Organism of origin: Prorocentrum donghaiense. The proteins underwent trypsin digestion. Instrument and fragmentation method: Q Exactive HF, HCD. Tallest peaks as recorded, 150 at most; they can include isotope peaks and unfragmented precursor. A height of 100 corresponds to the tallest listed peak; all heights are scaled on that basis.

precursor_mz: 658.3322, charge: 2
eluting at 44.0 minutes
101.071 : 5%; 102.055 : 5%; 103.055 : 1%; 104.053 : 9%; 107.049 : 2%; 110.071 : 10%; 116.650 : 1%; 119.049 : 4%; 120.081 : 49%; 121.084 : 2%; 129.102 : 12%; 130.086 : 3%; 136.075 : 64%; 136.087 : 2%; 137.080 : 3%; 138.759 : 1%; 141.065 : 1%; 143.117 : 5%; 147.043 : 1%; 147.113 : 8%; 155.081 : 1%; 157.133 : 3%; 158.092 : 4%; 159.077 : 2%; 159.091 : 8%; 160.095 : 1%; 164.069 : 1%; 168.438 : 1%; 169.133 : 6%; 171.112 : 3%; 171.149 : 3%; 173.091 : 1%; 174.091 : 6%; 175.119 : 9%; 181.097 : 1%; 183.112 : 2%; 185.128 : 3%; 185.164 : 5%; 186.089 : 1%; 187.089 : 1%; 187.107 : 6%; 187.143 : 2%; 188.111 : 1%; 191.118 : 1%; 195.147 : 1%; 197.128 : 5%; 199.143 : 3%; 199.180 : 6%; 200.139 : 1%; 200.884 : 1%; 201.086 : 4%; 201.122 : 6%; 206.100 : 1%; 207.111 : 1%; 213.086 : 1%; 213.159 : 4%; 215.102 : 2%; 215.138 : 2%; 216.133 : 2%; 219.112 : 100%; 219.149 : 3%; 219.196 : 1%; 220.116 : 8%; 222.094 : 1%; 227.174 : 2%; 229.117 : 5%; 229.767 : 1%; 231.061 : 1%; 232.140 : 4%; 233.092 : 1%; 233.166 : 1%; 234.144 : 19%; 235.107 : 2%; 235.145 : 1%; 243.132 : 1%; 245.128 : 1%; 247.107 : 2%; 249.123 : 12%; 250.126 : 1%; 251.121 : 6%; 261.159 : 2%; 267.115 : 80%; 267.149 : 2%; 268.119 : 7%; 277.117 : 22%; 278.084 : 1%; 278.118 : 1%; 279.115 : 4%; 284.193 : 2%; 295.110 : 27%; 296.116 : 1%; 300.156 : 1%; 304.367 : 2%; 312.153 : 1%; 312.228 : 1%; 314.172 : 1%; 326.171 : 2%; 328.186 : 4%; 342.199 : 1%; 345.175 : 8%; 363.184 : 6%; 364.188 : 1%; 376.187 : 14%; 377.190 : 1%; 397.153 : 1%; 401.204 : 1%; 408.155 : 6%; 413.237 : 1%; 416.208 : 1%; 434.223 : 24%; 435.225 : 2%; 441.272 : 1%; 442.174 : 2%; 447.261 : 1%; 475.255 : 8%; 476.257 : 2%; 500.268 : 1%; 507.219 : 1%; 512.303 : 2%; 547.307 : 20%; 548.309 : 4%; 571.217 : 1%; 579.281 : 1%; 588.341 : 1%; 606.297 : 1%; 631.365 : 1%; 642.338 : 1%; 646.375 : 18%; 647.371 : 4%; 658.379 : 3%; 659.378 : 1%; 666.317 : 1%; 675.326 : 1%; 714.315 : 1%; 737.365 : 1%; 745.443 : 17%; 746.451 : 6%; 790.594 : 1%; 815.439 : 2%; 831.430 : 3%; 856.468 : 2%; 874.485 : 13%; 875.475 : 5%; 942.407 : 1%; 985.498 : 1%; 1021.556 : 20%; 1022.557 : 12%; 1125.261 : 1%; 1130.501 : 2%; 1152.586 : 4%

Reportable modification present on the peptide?
No modification to report.

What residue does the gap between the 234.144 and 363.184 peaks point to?
The gap comes to 129.040. The residue that fits is glutamate (E), residue mass 129.043.

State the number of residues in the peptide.
11 amino acid residues.

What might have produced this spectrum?
YMFEVVIAESK
Estimated confidence: firm, 99%

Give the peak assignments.
immonium E at 102.055; immonium M at 104.053; immonium F at 120.081; immonium F isotope at 121.084; y1-H2O at 129.102; y1-NH3 at 130.086; immonium Y at 136.075; immonium Y isotope at 137.080; y1 at 147.113; int. IA-CO at 157.133; int. VV-CO at 171.149; int. AE-CO at 173.091; int. IA at 185.128; int. VI-CO at 185.164; int. VV at 199.143; int. AE at 201.086; int. EV-CO at 201.122; int. VI at 213.159; y2-H2O at 216.133; int. EV at 229.117; y2 at 234.144; y2 isotope at 235.145; int. FE-CO at 249.123; int. FE-CO isotope at 250.126; int. MF-CO at 251.121; a2 at 267.115; a2 isotope at 268.119; int. FE at 277.117; int. FE isotope at 278.118; int. MF at 279.115; int. VIA at 284.193; b2 at 295.110; b2 isotope at 296.116; int. VVI at 312.228; int. IAE at 314.172; int. EVV at 328.186; y3-H2O at 345.175; y3 at 363.184; y3 isotope at 364.188; int. FEV at 376.187; int. FEV isotope at 377.190; int. IAES at 401.204; int. MFE at 408.155; int. VIAE at 413.237; y4-H2O at 416.208; y4 at 434.223; y4 isotope at 435.225; int. EVVI at 441.272; b3 at 442.174; int. FEVV at 475.255; int. FEVV isotope at 476.257; y5 at 547.307; y5 isotope at 548.309; b4 at 571.217; y6 at 646.375; y7 at 745.443; y7 isotope at 746.451; y8-H2O at 856.468; y8 at 874.485; y9 at 1021.556; y9 isotope at 1022.557; y10 at 1152.586